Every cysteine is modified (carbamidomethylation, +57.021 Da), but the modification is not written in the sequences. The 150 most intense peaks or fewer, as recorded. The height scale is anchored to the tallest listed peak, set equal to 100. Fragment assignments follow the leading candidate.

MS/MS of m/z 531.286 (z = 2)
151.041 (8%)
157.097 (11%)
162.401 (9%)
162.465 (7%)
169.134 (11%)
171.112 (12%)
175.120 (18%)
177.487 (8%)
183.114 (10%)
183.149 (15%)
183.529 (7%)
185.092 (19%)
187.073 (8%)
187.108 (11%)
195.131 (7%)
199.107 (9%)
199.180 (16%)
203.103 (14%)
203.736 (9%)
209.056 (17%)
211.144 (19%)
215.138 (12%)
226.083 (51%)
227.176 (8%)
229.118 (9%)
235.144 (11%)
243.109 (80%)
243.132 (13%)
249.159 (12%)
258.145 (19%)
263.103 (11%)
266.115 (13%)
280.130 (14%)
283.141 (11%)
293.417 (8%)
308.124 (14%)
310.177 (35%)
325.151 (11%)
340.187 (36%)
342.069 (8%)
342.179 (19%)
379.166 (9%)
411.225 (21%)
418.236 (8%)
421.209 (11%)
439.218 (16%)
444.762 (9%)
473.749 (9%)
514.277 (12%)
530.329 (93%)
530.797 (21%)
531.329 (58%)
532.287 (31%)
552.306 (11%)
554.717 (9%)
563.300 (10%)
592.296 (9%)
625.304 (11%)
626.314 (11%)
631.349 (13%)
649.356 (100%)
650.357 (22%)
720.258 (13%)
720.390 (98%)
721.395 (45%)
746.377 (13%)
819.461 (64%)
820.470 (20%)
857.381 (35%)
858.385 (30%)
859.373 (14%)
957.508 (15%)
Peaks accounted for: 310.177 y2, 439.218 y3, 552.306 y4, 649.356 y5, 720.390 y6, 819.461 y7, 243.109 b2, 342.179 b3, 421.209 y3-18, 631.349 y5-18, 226.083 b2-17, 325.151 b3-17, 171.112 VA internal, 183.149 PI-28 internal, 211.144 PI internal, 215.138 IE-28 internal, 243.132 IE internal, 340.187 PIE internal, 411.225 APIE internal, 650.357 y5 13C, 721.395 y6 13C, 820.470 y7 13C
Suggested sequence: NQVAPIEYK (prob. 0.99)
Modified residues: none | Explained intensity: 49% | Cleavages seen: 6 of 8 | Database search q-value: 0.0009 | Organism: Aquifex aeolicus | Observed mass: 1060.557 Da

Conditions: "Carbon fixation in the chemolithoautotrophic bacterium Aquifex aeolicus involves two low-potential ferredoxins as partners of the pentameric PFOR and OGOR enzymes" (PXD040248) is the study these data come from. The sample was prepared from Aquifex aeolicus. The proteins underwent trypsin digestion. Instrument and fragmentation method: Q Exactive, HCD.